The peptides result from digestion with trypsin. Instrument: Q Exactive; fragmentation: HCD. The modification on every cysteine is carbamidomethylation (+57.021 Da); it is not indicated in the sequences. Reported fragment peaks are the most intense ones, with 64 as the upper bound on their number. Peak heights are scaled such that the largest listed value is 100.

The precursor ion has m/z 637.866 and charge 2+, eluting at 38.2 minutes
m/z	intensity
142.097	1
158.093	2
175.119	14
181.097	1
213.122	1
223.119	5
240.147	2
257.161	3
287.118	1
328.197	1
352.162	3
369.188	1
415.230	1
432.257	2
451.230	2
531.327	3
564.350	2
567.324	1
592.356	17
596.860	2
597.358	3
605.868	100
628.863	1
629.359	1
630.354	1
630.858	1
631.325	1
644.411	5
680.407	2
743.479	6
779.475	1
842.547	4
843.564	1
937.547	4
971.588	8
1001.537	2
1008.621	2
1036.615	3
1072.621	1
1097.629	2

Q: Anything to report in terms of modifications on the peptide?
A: Yes, specifically oxidation on M1.

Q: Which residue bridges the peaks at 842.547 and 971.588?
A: The spacing of 129.041 matches glutamate (E), whose residue mass is 129.043.

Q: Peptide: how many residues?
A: It has 11 residues.

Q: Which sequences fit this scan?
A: M[+15.9949]REVVIVSAVR
Match probability: 99%
Next best: none

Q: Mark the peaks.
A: y1-NH3 158.093, y1 175.119, b2-CH4SO 240.147, y2-NH3 257.161, b2-NH3 287.118, y3-NH3 328.197, b3-CH4SO 369.188, y4-NH3 415.230, y4 432.257, y5 531.327, y10++ 564.350, b5-CH4SO 567.324, parent-CH4SO++ 605.868, parent-H2O++ 628.863, parent-NH3++ 629.359, b5 631.325, y6 644.411, b6-CH4SO 680.407, y7 743.479, b7-CH4SO 779.475, y8 842.547, b9-CH4SO 937.547, y9 971.588, b10-CH4SO 1036.615

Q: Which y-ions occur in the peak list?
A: y1, y4, y5, y6, y7, y8, y9 and y10.

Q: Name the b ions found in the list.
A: b5.